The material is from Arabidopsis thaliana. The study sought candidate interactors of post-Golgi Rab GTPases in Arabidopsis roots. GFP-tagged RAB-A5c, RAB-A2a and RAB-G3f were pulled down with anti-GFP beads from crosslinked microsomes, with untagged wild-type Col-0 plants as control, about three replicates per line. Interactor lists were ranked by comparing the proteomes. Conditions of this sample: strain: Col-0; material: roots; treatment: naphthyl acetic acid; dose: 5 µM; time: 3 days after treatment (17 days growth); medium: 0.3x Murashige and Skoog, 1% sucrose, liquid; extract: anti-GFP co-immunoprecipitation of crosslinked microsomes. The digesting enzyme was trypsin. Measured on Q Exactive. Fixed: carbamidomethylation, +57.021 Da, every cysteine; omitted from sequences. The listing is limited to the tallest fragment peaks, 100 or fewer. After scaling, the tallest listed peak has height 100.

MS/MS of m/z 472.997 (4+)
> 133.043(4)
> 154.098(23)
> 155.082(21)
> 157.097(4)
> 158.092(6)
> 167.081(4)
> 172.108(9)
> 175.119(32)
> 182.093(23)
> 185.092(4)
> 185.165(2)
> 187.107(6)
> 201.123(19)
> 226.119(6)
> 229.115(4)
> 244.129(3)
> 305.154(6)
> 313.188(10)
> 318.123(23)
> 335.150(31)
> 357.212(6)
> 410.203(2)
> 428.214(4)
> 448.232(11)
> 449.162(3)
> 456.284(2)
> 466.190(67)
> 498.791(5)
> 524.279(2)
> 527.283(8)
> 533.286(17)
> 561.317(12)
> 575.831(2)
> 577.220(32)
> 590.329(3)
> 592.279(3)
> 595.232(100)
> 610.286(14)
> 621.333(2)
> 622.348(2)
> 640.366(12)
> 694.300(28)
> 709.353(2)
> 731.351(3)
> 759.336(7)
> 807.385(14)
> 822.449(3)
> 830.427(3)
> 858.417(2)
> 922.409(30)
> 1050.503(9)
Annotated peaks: 175.119 = y1, 335.150 = y2, 466.190 = y3, 595.232 = y4, 694.300 = y5, 807.385 = y6, 922.409 = y7, 1050.503 = y8, 158.092 = y1-NH3, 318.123 = y2-NH3, 449.162 = y3-NH3, 577.220 = y4-H2O, 182.093 = b2-H2O, 610.286 = b6-NH3, 305.154 = b6-H2O(2+), 709.353 = b7-NH3, 533.286 = b10-NH3(2+), 172.108 = a2, 157.097 = int PS-CO, 167.081 = int PS-H2O, 185.092 = int PS, 244.129 = int KD, 313.188 = int PSK, 357.212 = int LKD, 428.214 = int PSKD, 456.284 = int KDVL, 527.283 = int PSKDV, 640.366 = int PSKDVL, 133.043 = imm(C(cam))
Potential peptides: {"QAPSKDVLKDLVEMCR": "firm, 99%"}
Modifications: only the fixed ones
Molecular formula: C79H137N23O26S2